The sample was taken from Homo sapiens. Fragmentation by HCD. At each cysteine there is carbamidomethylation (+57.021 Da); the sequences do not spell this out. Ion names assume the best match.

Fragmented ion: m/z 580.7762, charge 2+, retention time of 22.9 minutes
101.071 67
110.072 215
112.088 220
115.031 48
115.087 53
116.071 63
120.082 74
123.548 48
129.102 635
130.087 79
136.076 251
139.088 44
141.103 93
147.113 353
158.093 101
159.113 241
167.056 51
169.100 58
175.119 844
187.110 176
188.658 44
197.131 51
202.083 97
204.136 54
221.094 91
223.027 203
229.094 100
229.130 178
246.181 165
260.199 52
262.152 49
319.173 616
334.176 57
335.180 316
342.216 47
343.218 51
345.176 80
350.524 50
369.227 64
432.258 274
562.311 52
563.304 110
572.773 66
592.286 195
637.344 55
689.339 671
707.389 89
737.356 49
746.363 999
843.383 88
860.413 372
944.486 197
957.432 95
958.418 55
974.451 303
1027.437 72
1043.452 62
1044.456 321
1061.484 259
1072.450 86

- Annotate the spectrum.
  175.119 -> y1, 262.152 -> y2, 319.173 -> y3, 432.258 -> y4, 592.286 -> y5, 689.339 -> y6, 345.176 -> y6^2, 746.363 -> y7, 860.413 -> y8, 974.451 -> y9, 1061.484 -> y10, 187.110 -> b2, 158.093 -> y1-NH3, 843.383 -> y8-NH3, 957.432 -> y9-NH3, 1044.456 -> y10-NH3, 169.100 -> b2-H2O, 159.113 -> a2, 202.083 -> internal-SN, 229.094 -> internal-NN, 112.088 -> imm R-NH3

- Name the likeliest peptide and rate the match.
  1) VSNNGPCLGSR (prob. 0.99)

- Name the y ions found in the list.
  y1, y2, y3, y4, y5, y6, y7, y8, y9 and y10.